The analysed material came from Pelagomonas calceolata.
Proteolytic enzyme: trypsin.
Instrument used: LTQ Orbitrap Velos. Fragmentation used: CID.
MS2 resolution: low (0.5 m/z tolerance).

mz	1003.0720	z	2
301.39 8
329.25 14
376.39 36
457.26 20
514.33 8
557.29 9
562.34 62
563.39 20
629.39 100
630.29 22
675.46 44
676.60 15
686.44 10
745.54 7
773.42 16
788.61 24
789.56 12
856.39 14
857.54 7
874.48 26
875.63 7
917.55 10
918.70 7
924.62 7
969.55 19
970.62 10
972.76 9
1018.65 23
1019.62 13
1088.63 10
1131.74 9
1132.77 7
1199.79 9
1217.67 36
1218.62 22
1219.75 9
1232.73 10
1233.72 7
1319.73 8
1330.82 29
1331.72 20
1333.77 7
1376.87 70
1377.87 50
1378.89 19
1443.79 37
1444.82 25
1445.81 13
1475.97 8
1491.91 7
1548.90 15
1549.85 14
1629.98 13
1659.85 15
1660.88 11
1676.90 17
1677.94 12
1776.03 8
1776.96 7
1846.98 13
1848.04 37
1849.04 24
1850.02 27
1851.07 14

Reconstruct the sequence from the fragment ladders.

The precursor is at m/z 1003.0720, its charge is 2+, and its neutral mass is 2004.129 Da.

In the y series, reading runs from the C-terminus and begins at water plus a proton (19.018):
y1 376.39: +357.37 = K(+229.16)
y2 562.34: +185.95 = W
y3 675.46: +113.12 = L/I
y4 788.61: +113.15 = L/I
y5 917.55: +128.94 = E
y6 1018.65: +101.10 = T
y7 1131.74: +113.09 = L/I
y8 1232.73: +100.99 = T
y9 1319.73: +87.00 = S
y10 1376.87: +57.14 = G
y11 1491.91: +115.04 = D
y12 1548.90: +56.99 = G
y13 1676.90: +128.00 = Q
Subtracting the last y ion from MH+: 328.24 = V with the terminal +229.16

Stepping through the b ions from the N-terminus, beginning from a proton (1.007):
b1 329.25: +328.24 = V with the terminal +229.16
b2 457.26: +128.01 = Q
b3 514.33: +57.07 = G
b4 629.39: +115.06 = D
b5 686.44: +57.05 = G
b6 773.42: +86.98 = S
b7 874.48: +101.06 = T
b9 1088.63: +214.15 = maybe D + V, or L/I + T; order not shown
b10 1217.67: +129.04 = E
b11 1330.82: +113.15 = L/I
b12 1443.79: +112.97 = L/I
b13 1629.98: +186.19 = W
Remaining mass between the last b ion and MH+ - H2O: 357.15 = K(+229.16)

(tmt)-VQGDGSTITEILWK(tmt) matches; calculated mass 2004.130 Da. Caveat: nothing in these steps tells L from I.

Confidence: 99%
Annotation: 301.39 [a1], 329.25 [b1], 376.39 [y1], 457.26 [b2], 514.33 [b3], 562.34 [y2], 563.39 [y2 isotope], 629.39 [b4], 630.29 [b4 isotope], 675.46 [y3], 676.60 [y3 isotope], 686.44 [b5], 745.54 [a6], 773.42 [b6], 788.61 [y4], 789.56 [y4 isotope], 856.39 [b7-H2O], 874.48 [b7], 875.63 [b7 isotope], 917.55 [y5], 918.70 [y5 isotope], 969.55 [b8-H2O], 970.62 [b8-H2O isotope], 1018.65 [y6], 1019.62 [y6 isotope], 1088.63 [b9], 1131.74 [y7], 1132.77 [y7 isotope], 1217.67 [b10], 1218.62 [b10 isotope], 1232.73 [y8], 1233.72 [y8 isotope], 1319.73 [y9], 1330.82 [b11], 1331.72 [b11 isotope], 1376.87 [y10], 1377.87 [y10 isotope], 1443.79 [b12], 1444.82 [b12 isotope], 1491.91 [y11], 1548.90 [y12], 1549.85 [y12 isotope], 1629.98 [b13], 1659.85 [y13-NH3], 1660.88 [y13-NH3 isotope], 1676.90 [y13], 1677.94 [y13 isotope]